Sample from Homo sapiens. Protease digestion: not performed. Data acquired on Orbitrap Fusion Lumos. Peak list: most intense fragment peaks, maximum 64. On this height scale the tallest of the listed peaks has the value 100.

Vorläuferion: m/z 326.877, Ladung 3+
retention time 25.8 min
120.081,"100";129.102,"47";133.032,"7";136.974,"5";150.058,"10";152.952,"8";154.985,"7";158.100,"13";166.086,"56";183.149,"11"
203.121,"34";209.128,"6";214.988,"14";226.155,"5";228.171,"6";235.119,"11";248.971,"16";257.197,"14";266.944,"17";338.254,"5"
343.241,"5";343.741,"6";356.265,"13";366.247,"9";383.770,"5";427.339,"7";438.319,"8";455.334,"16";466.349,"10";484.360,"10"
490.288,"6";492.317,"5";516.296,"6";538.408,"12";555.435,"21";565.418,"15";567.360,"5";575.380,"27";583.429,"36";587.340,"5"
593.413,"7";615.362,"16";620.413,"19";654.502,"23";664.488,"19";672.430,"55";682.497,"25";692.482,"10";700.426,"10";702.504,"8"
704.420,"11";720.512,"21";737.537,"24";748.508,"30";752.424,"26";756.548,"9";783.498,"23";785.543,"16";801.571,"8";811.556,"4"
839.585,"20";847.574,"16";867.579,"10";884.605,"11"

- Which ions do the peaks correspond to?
  166.086	y1 +F
492.317	y4 +KVV
620.413	y5 +K
748.508	y6 +K
847.574	y7 +V
366.247	y6-NH3++
203.121	a2
356.265	internal VKK
455.334	internal KKVV
484.360	internal VKKK
120.081	immonium F

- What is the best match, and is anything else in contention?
  1. MVKKKVVF (prob. 99%)

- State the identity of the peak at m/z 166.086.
  Ion y1 is the peak at m/z 166.086: the last residue (F), charge 1+.